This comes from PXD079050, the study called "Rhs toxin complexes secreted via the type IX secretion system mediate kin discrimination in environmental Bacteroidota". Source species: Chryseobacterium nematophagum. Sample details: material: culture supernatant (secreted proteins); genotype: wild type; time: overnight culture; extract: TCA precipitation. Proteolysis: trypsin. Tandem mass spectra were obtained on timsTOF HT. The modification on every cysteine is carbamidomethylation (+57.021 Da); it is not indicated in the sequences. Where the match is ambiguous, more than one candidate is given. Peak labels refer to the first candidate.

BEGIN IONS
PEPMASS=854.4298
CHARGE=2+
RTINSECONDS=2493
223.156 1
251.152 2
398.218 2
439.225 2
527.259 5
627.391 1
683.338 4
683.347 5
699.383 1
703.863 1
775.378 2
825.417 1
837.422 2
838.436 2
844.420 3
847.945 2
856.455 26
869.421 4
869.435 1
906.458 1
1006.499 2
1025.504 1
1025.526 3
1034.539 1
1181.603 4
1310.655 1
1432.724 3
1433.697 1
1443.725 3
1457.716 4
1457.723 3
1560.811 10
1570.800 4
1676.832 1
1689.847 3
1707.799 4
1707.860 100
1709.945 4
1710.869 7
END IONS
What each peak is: 223.16 a2 | 251.15 b2 | 398.22 b3 | 439.23 y3 | 527.26 b4 | 683.34 y5 | 869.42 y6 | 1025.53 b8 | 1181.60 y9 | 1310.66 y10 | 1432.72 b11 | 1457.72 y11 | 1560.81 b12 | 1570.80 y12 | 1707.86 precursor
Leading candidate: HIFEPSKWPFYKE (confident)
PTMs: none; Chemical formula: C85H114N18O20; Theoretical neutral mass: 1706.8457 Da; Error: -0.4 ppm; Explained intensity: 64%; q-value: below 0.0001; Neutral mass: 1706.845 Da